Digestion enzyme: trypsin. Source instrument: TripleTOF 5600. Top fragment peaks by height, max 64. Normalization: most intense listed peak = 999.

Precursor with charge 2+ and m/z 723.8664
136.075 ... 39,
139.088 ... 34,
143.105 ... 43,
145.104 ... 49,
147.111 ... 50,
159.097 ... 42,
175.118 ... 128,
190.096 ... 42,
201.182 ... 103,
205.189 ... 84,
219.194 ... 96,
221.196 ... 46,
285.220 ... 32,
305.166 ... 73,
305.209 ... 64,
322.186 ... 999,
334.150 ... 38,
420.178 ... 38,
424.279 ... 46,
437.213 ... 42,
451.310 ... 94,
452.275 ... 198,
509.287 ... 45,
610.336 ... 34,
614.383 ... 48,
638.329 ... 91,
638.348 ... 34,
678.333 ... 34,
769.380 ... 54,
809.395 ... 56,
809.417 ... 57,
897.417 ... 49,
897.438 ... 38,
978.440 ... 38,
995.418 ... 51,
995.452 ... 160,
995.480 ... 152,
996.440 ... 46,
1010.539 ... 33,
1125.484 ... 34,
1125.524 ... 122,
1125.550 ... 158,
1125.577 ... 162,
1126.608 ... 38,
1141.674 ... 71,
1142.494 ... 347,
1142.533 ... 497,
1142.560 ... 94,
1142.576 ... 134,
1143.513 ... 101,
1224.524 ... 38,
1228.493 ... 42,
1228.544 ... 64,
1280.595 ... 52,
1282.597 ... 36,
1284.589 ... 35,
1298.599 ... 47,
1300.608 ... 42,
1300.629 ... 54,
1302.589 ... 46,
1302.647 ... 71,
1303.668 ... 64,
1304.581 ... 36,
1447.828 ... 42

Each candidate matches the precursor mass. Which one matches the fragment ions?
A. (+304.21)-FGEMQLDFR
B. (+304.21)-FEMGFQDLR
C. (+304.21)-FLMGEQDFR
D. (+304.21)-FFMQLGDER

(+304.21)-FGEMQLDFR, labeled A. The b and y ion matches total 10 for A, 4 for B, 7 for C and 3 for D.

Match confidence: high
Ions assigned: 175.12 [y1], 305.21 [cleaved tag], 322.19 [y2], 424.28 [a1], 437.21 [y3], 452.28 [b1], 638.35 [b3], 769.38 [b4], 809.40 [y6], 897.44 [b5], 978.44 [y8-NH3], 995.45 [y8], 1125.55 [b7]